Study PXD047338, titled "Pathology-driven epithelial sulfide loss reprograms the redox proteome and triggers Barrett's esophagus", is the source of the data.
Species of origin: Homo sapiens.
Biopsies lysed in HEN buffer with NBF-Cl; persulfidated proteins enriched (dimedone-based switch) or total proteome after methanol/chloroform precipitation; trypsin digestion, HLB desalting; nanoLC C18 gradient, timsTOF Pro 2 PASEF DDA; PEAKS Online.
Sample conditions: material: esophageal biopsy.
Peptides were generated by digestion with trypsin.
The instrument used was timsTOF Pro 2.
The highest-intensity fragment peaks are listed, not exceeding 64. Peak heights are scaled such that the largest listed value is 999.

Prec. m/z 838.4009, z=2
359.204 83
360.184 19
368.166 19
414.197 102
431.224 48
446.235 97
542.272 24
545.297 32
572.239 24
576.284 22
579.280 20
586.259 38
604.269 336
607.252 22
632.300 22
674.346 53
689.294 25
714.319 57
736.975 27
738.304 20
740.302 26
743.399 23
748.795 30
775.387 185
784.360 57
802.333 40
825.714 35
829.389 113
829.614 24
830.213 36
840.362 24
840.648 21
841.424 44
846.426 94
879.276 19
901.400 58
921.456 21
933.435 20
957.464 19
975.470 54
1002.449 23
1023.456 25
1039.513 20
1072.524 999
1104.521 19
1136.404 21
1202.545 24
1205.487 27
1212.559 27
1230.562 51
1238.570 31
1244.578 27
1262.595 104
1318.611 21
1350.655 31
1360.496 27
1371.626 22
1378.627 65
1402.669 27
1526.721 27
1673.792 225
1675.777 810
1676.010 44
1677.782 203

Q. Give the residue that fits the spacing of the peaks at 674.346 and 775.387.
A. Observed 101.041, residue mass 101.048, matched to threonine (T).

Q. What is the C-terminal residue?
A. Residue: arginine (R).

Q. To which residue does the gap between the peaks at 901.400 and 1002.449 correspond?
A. A residue mass of 101.048, that of threonine (T), matches the observed gap of 101.049.

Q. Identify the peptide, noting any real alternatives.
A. {"AGGLDW[+3.9949]PEATEVSPSR": "fairly confident"}

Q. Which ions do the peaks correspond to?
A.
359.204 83 y_3
360.184 19 ?
368.166 19 ?
414.197 102 b_5
431.224 48 ?
446.235 97 y_4
542.272 24 ?
545.297 32 y_5
572.239 24 ?
576.284 22 ?
579.280 20 ?
586.259 38 b_6-H2O
604.269 336 b_6
607.252 22 ?
632.300 22 ?
674.346 53 y_6
689.294 25 ?
714.319 57 ?
736.975 27 ?
738.304 20 ?
740.302 26 ?
743.399 23 ?
748.795 30 ?
775.387 185 y_7
784.360 57 ?
802.333 40 ?
825.714 35 ?
829.389 113 precursor-H2O(2+)
829.614 24 ?
830.213 36 ?
840.362 24 ?
840.648 21 ?
841.424 44 ?
846.426 94 y_8
879.276 19 ?
901.400 58 b_9
921.456 21 ?
933.435 20 ?
957.464 19 y_9-H2O
975.470 54 y_9
1002.449 23 b_10
1023.456 25 ?
1039.513 20 ?
1072.524 999 y_10
1104.521 19 ?
1136.404 21 ?
1202.545 24 ?
1205.487 27 ?
1212.559 27 b_12-H2O
1230.562 51 b_12
1238.570 31 ?
1244.578 27 y_11-H2O
1262.595 104 y_11
1318.611 21 ?
1350.655 31 ?
1360.496 27 ?
1371.626 22 ?
1378.627 65 ?
1402.669 27 ?
1526.721 27 ?
1673.792 225 ?
1675.777 810 precursor
1676.010 44 ?
1677.782 203 ?